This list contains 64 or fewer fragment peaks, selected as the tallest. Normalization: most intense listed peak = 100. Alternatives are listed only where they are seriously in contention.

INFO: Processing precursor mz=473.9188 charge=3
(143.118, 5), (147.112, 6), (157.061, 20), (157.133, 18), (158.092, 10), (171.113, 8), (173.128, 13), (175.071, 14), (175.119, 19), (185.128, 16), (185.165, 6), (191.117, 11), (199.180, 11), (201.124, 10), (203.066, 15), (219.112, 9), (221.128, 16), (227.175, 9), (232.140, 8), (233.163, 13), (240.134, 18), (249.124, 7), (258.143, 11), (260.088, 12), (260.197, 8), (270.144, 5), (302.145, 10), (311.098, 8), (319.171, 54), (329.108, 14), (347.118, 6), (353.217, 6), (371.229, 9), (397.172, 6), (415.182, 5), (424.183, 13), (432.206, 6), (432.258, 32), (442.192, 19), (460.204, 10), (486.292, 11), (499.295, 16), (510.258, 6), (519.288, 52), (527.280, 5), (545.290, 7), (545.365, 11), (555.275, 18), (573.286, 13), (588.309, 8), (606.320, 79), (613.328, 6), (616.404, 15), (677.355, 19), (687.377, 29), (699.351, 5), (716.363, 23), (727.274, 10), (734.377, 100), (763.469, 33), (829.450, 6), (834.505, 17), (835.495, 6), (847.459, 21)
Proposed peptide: SDGSLLLGASSLSGR - 0.99
Precursor mass error: -1.4 ppm | Bonds covered: 13 of 14 | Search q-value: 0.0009 | Neutral mass: 1418.735 Da
Annotated peaks:
  143.118 LG-CO internal
  158.092 y1-NH3+
  171.113 LG internal
  173.128 SL-CO internal
  175.071 a2+
  175.119 y1+
  199.180 LL-CO internal
  201.124 SL internal
  203.066 b2+
  227.175 LL internal
  232.140 y2+
  240.134 GSL-H2O internal
  258.143 GSL internal
  260.088 b3+
  302.145 y3-NH3+
  319.171 y3+
  329.108 b4-H2O+
  347.118 b4+
  371.229 GSLL internal
  432.206 a5+
  432.258 y4+
  442.192 b5-H2O+
  460.204 b5+
  519.288 y5+
  545.290 a6+
  555.275 b6-H2O+
  573.286 b6+
  588.309 y6-H2O+
  606.320 y6+
  677.355 y7+
  716.363 y8-H2O+
  734.377 y8+
  829.450 y9-H2O+
  847.459 y9+

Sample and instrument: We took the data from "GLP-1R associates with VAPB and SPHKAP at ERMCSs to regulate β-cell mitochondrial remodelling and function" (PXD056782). The material is from Rattus norvegicus. Experimental condition: material: beta cell line (insulinoma cells); extract: anti-FLAG co-immunoprecipitate, on-bead tryptic digest. The protein sample was treated with trypsin for digestion. Tandem mass spectra were obtained on Q Exactive by means of HCD fragmentation.